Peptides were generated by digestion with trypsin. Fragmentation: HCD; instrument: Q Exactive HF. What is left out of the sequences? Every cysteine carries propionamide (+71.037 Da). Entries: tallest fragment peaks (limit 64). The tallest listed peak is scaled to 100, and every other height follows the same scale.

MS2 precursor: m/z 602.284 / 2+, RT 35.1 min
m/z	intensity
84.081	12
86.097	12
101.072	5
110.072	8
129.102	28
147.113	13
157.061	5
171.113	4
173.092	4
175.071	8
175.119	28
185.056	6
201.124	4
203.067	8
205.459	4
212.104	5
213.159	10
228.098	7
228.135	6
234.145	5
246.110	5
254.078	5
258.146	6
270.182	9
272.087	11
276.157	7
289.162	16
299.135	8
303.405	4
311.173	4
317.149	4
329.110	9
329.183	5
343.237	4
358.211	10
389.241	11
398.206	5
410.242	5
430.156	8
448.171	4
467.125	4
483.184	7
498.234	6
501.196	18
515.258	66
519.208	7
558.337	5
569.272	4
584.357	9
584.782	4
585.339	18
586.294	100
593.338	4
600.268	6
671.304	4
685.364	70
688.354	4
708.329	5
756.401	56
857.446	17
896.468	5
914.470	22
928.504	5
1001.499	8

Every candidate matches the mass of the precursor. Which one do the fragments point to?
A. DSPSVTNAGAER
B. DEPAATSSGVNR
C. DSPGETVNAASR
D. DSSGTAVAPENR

Answer: D
b and y ions matched to peaks: 3 for A, 2 for B, 3 for C and 12 for D.

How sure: 0.99
Identified fragments:
internal-AV 171.113
internal-TA 173.092
a2+ 175.071
y1+ 175.119
b2-H2O+ 185.056
b2+ 203.067
internal-SGT-H2O 228.098
internal-SGT 246.110
b3-H2O+ 272.087
y2+ 289.162
b4-H2O+ 329.110
internal-GTAV 329.183
b5-H2O+ 430.156
b5+ 448.171
y4-NH3+ 498.234
b6-H2O+ 501.196
y4+ 515.258
b6+ 519.208
y5-NH3+ 569.272
y5+ 586.294
b7-H2O+ 600.268
b8-H2O+ 671.304
y6+ 685.364
y7+ 756.401
y8+ 857.446
y9-H2O+ 896.468
y9+ 914.470
y10+ 1001.499